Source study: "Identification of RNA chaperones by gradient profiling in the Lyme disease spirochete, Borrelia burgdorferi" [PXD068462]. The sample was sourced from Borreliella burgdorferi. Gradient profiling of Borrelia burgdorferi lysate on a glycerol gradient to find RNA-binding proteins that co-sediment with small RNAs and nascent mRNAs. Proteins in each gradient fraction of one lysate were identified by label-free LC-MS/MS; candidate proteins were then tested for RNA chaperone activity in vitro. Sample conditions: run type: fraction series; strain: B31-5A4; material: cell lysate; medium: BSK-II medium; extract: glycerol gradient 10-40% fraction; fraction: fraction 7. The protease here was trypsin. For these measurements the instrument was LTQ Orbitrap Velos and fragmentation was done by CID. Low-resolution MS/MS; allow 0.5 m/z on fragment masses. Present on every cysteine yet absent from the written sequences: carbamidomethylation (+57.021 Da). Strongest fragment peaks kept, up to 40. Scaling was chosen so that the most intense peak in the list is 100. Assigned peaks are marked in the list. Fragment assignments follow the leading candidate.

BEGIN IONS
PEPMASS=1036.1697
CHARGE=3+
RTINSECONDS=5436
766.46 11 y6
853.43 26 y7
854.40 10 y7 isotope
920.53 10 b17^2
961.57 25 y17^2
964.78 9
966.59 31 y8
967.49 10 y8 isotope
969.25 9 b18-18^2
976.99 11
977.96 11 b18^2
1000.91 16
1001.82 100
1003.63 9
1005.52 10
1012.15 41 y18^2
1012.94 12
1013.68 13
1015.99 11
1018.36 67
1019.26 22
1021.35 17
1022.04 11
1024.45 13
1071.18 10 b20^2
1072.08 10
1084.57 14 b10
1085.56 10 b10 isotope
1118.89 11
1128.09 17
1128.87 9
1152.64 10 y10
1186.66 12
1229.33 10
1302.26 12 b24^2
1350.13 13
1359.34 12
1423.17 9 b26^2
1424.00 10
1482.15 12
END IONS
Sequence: SVSREPVSLETPIGEEEDSVLSDFIEDK (90%)
PTMs: none
Elemental formula: C133H212N32O53
Precursor mass error: -0.2 ppm
Matched intensity: 36%
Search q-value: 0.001
Protein: RNA polymerase sigma factor RpoD (rpoD, P52323)
Residues: 515-542
Organism: Borreliella burgdorferi
Observed mass: 3105.487 Da